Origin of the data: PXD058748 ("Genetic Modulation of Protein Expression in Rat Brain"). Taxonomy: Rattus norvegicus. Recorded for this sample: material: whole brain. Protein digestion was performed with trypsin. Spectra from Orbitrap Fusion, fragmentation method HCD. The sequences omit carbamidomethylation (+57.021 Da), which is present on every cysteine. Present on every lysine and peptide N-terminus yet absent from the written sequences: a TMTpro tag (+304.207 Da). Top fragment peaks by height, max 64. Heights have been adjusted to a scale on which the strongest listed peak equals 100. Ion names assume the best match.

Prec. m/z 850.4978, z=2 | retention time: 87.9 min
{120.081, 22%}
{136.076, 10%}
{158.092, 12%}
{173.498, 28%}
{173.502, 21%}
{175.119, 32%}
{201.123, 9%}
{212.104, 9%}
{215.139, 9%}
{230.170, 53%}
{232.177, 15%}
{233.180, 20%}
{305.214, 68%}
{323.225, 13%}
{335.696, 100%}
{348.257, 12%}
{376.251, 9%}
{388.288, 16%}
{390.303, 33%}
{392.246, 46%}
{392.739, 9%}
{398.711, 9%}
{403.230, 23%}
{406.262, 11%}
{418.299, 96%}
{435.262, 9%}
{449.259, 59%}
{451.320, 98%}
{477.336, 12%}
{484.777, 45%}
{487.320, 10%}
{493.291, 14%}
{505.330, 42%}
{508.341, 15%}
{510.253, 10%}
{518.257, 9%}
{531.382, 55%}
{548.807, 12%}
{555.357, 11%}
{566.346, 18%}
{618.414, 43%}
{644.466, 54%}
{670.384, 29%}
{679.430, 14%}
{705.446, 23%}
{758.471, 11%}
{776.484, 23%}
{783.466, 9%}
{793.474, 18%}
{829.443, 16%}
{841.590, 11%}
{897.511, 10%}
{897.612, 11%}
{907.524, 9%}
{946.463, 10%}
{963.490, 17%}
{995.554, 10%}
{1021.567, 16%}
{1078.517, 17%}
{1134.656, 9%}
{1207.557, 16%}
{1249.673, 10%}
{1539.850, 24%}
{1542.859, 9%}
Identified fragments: 451.320 y1, 305.214 whole tag, 392.246 b1, 618.414 b3, 505.330 b2, 705.446 b4, 776.484 b5, 566.346 y2, 793.474 y4, 1021.567 b7, 679.430 y3, 477.336 a2, 758.471 b5-H2O, 995.554 y6, 487.320 b2-H2O, 1249.673 b9, 1134.656 b8, 907.524 b6
First choice: SILSAMNLDK
Assignment confidence: confident, 99%
Mods: only the fixed ones
Molecular formula: C62[13C]14H132N14[15N]4O22S
Precursor error: -1.5 ppm
Observed mass: 1698.981 Da